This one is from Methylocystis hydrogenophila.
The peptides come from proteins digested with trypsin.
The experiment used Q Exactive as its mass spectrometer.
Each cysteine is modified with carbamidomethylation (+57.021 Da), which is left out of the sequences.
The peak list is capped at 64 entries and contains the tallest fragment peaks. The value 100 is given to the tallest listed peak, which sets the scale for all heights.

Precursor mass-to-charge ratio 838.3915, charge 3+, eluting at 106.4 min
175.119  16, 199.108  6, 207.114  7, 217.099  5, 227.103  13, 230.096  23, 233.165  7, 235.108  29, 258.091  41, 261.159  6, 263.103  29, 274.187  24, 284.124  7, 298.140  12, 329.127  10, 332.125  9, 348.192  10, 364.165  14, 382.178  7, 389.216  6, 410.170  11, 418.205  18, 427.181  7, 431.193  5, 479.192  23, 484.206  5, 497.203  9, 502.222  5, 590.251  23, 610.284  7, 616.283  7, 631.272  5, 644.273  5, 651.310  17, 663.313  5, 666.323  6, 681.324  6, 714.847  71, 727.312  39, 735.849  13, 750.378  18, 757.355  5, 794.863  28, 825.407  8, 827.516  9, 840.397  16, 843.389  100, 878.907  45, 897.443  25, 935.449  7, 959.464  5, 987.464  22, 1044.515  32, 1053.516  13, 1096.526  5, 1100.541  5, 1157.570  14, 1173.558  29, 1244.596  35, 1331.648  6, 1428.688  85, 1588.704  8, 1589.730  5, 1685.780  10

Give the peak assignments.
175.119 (y1) | 230.096 (int. PC-CO) | 233.165 (int. FL-CO) | 235.108 (a2) | 258.091 (int. PC) | 261.159 (int. FL) | 263.103 (b2) | 329.127 (int. APC) | 348.192 (int. SFL) | 382.178 (a3) | 410.170 (b3) | 418.205 (y3) | 479.192 (b4-H2O) | 497.203 (b4) | 590.251 (y5) | 644.273 (b5) | 666.323 (y12++) | 714.847 (y13++) | 727.312 (y6) | 757.355 (b6) | 794.863 (y14++) | 840.397 (y7) | 843.389 (y15++) | 878.907 (y16++) | 935.449 (y17++) | 987.464 (y8) | 1100.541 (y9) | 1157.570 (y10) | 1244.596 (y11) | 1428.688 (y13) | 1588.704 (y14) | 1685.780 (y15)

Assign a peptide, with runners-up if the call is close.
FDFSFLAPCPSSGLFIHGDQDR - 0.99

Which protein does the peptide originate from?
Alpha/beta hydrolase (LMG27198_22520, A0A9W6LS34, Methylocystis echinoides), residues 137 to 158; the same sequence is also encoded elsewhere (other genes: 1).

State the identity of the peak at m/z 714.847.
You are looking at y13++ at m/z 714.847, which corresponds to the last 13 residues (PSSGLFIHGDQDR), charge 2+.